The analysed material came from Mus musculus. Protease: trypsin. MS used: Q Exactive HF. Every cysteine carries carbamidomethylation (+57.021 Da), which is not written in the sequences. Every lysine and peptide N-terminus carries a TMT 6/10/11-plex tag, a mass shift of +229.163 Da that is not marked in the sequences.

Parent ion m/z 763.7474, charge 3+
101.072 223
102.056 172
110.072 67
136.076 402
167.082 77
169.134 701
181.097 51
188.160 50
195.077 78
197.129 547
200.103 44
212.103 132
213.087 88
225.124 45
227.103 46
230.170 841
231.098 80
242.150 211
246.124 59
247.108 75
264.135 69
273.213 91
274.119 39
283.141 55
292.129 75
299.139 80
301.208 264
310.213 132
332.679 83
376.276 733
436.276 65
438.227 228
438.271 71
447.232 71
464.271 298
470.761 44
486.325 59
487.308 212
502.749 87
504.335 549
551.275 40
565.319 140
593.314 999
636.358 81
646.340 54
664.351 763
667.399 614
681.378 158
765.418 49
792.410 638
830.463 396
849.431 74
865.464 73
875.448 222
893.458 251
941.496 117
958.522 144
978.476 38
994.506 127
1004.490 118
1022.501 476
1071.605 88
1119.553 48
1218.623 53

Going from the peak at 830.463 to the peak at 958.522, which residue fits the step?
Gap 128.059: glutamine (Q), residue mass 128.059.

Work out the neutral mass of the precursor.
(m/z − 1.00728) × 3 = 2288.220 Da.

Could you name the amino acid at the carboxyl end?
The residue is lysine (K).

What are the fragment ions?
376.276 (y1); 504.335 (y2); 667.399 (y3); 830.463 (y4); 958.522 (y5); 1071.605 (y6); 301.208 (b1); 464.271 (b2); 593.314 (b3); 664.351 (b4); 792.410 (b5); 893.458 (b6); 1022.501 (b7); 1119.553 (b8); 1218.623 (b9); 486.325 (y2-18); 487.308 (y2-17); 941.496 (y5-17); 646.340 (b4-18); 875.448 (b6-18); 1004.490 (b7-18); 273.213 (a1); 436.276 (a2); 565.319 (a3); 636.358 (a4); 865.464 (a6); 994.506 (a7); 169.134 (int. PV-28); 197.129 (int. PV); 200.103 (int. AQ); 213.087 (int. TE-18); 227.103 (int. EP); 231.098 (int. TE); 242.150 (int. LQ); 264.135 (int. QY-28); 292.129 (int. QY); 310.213 (int. PVL); 438.271 (int. PVLQ); 101.072 (immonium Q); 102.056 (immonium E); 136.076 (immonium Y); 230.170 (tag ion)

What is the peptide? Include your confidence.
AYEAQTEPVLQYYQK, probability 0.99